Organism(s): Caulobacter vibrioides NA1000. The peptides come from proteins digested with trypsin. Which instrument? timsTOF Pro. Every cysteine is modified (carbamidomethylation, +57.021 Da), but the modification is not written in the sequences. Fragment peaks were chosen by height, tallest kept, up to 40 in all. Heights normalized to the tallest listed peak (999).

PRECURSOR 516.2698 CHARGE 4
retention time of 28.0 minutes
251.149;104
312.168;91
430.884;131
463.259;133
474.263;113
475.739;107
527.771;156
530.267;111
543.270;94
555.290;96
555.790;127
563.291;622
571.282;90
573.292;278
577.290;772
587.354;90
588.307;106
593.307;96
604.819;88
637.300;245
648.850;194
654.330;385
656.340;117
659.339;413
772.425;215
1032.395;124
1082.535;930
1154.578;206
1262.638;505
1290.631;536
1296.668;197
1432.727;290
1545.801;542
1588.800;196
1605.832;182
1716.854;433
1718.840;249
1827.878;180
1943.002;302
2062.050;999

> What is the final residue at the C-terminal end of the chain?
That is lysine (K).

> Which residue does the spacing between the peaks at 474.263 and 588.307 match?
The gap comes to 114.044. The residue that fits is asparagine (N), residue mass 114.043.

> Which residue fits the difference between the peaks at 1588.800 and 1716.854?
The gap is 128.054, which matches glutamine (Q), residue mass 128.059.

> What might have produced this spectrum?
ERRPDLWEAHLANQQAK
Reliability: secure

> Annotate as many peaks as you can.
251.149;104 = internal HL
312.168;91 = none
430.884;131 = b_10^3
463.259;133 = none
474.263;113 = y_4
475.739;107 = none
527.771;156 = none
530.267;111 = b_13^3
543.270;94 = none
555.290;96 = y_10^2
555.790;127 = y_10^2 13C
563.291;622 = none
571.282;90 = y_5-NH3
573.292;278 = none
577.290;772 = b_9^2
587.354;90 = none
588.307;106 = y_5
593.307;96 = none
604.819;88 = none
637.300;245 = b_5-NH3
648.850;194 = none
654.330;385 = b_5
656.340;117 = none
659.339;413 = y_6
772.425;215 = y_7
1032.395;124 = none
1082.535;930 = b_8
1154.578;206 = none
1262.638;505 = a_10
1290.631;536 = b_10
1296.668;197 = none
1432.727;290 = none
1545.801;542 = none
1588.800;196 = b_13
1605.832;182 = none
1716.854;433 = b_14
1718.840;249 = none
1827.878;180 = b_15-NH3
1943.002;302 = none
2062.050;999 = precursor

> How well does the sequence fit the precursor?
m/z calculated: 516.2699. Resulting error: -0.2 ppm.

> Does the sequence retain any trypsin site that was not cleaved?
missed=1; after R2.